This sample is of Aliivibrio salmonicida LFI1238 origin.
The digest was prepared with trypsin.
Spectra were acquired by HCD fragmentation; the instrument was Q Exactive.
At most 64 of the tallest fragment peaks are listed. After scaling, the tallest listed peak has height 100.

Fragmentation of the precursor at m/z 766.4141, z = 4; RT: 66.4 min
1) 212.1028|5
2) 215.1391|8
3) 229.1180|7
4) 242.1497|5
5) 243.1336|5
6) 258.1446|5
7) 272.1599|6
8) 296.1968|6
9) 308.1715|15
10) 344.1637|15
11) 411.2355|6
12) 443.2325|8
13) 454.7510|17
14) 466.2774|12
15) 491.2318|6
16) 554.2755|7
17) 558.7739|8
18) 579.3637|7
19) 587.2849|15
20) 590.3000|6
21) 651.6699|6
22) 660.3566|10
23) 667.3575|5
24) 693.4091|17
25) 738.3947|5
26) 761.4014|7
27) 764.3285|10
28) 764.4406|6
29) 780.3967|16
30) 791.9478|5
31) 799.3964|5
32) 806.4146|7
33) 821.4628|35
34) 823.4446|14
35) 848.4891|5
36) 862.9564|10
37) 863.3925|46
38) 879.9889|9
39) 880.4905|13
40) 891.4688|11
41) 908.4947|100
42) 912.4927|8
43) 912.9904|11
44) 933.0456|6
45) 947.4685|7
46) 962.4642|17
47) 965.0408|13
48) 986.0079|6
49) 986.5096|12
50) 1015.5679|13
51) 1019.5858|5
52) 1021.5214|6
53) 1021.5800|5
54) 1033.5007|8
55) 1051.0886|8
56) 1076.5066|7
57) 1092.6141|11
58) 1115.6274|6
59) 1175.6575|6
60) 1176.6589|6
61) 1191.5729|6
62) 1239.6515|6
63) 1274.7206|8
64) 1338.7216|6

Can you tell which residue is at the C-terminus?
Lysine, K.

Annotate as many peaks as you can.
- 908.4947: y8
- 863.3925: b8
- 821.4628: y7
- 962.4642: b9
- 693.4091: y5
- 454.7510: y8(2+)
- 344.1637: int PVM[Oxidation]
- 308.1715: int IGH
- 823.4446: y15(2+)
- 1015.5679: y19(2+)
- 965.0408: y18(2+)
- 880.4905: y16(2+)+i
- 466.2774: y3
- 986.5096: b19(2+)+i
- 891.4688: y8-NH3
- 1092.6141: y10
- 912.9904: b18(2+)+i
- 862.9564: b17(2+)
- 879.9889: y16(2+)
- 1274.7206: y12-CH4SO
- 443.2325: b4
- 1033.5007: b10
- 1051.0886: y20(2+)
- 912.4927: b18(2+)
- 579.3637: y4
- 806.4146: b16(2+)
- 1191.5729: b12
- 1176.6589: y11-CH4SO+i
- 1175.6575: y11-CH4SO
- 491.2318: int PVM[Oxidation]F
- 1338.7216: y12
- 296.1968: b3
- 764.4406: y6
- 986.0079: b19(2+)
- 1021.5214: b20(2+)
- 590.3000: b5
- 933.0456: y18-CH4SO(2+)
- 272.1599: int VAT
- 411.2355: y7(2+)
- 1239.6515: y11
- 258.1446: int ISG
- 1021.5800: y9
- 799.3964: b8-CH4SO

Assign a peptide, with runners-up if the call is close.
VPVM[Oxidation]FSADVATGLIGHLVM[Oxidation]AISGANLYRK 0.85
Probable second peptide in the scan: LTISPNLLQELEDATGEVVEK (3+, m/z 766.74): b2 215.1391, y6 660.3566, y7 761.4014, y9 947.4685, y10 1076.5066